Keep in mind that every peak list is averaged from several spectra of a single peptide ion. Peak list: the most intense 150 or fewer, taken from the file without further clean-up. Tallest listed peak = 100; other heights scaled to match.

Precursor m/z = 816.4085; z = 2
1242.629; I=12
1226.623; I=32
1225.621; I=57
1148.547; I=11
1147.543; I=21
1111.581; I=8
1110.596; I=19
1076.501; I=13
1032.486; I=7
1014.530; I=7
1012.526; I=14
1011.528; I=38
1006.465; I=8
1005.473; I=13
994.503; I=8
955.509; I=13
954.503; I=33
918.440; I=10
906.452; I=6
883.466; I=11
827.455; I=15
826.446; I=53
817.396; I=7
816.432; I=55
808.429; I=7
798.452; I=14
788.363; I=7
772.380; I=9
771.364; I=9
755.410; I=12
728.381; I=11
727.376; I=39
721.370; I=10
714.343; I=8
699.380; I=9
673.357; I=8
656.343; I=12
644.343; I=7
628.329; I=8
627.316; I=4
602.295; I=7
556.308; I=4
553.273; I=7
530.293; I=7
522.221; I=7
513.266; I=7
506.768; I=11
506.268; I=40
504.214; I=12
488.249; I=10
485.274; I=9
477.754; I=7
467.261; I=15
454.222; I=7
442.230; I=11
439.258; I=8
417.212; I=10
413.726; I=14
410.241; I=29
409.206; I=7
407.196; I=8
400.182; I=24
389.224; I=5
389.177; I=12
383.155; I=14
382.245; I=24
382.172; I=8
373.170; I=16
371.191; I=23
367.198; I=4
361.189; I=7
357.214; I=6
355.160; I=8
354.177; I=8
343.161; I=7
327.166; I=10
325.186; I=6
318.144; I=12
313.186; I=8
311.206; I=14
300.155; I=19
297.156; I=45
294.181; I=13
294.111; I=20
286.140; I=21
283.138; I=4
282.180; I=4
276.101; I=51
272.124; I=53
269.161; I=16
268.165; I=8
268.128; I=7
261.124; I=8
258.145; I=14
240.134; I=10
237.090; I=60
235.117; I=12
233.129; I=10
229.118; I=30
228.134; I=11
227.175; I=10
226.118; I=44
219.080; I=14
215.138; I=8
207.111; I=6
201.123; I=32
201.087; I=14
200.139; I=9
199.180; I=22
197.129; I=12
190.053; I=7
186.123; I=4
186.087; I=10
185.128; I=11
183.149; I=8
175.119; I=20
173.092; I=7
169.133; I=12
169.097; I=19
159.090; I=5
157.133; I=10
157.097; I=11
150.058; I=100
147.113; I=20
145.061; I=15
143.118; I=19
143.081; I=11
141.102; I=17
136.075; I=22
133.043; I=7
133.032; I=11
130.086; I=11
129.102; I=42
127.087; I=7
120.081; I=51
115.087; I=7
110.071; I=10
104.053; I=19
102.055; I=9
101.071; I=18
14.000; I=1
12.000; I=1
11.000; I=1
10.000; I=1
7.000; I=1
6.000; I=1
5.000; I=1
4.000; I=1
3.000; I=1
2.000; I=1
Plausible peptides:
1) APGAIGPYVQGVDLGSM: secure, 99%
Molecular formula: C72H114N18O23S
Calculated mass: 1630.8025 Da
Protein: Putative reactive intermediate deaminase TdcF (tdcF, P0AGL2)
Protein positions: 10-26
Assignments:
- 101.071: Imm-Q
- 104.053: Imm-M
- 129.102: internal GV-CO
- 136.075: Imm-Y
- 141.102: a2
- 145.061: internal GS
- 150.058: y1
- 157.097: internal GV
- 157.133: internal AI-CO
- 169.097: b2
- 185.128: internal AI
- 186.087: internal QG
- 200.139: internal VQ-CO
- 201.123: internal DL-CO
- 219.080: y2-H2O
- 226.118: b3
- 228.134: internal VQ
- 229.118: internal DL
- 233.129: internal PY-CO
- 237.090: y2
- 240.134: internal LGS-H2O
- 258.145: internal LGS
- 261.124: internal PY
- 268.165: internal IGP
- 269.161: a4
- 272.124: internal GVD
- 276.101: y3-H2O
- 286.140: internal DLG
- 294.111: y3
- 297.156: b4
- 318.144: internal GPY
- 373.170: internal DLGS
- 382.245: a5
- 400.182: internal QGVD
- 407.196: y4
- 410.241: b5
- 417.212: internal GPYV
- 467.261: b6
- 488.249: internal PYVQ
- 504.214: y5-H2O
- 522.221: y5
- 644.343: internal PYVQGV
- 699.380: a8
- 727.376: b8
- 728.381: b8 iso1
- 788.363: y8-H2O
- 798.452: a9
- 808.429: b9-H2O
- 826.446: b9
- 827.455: b9 iso1
- 954.503: b10
- 955.509: b10 iso1
- 994.503: b11-NH3
- 1011.528: b11
- 1012.526: b11 iso1
- 1110.596: b12
- 1111.581: b12 iso1
- 1147.543: y11-H2O
- 1148.547: y11-H2O iso1
- 1225.621: b13
- 1226.623: b13 iso1

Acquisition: The sample comes from Escherichia coli. Dissociation method: HCD.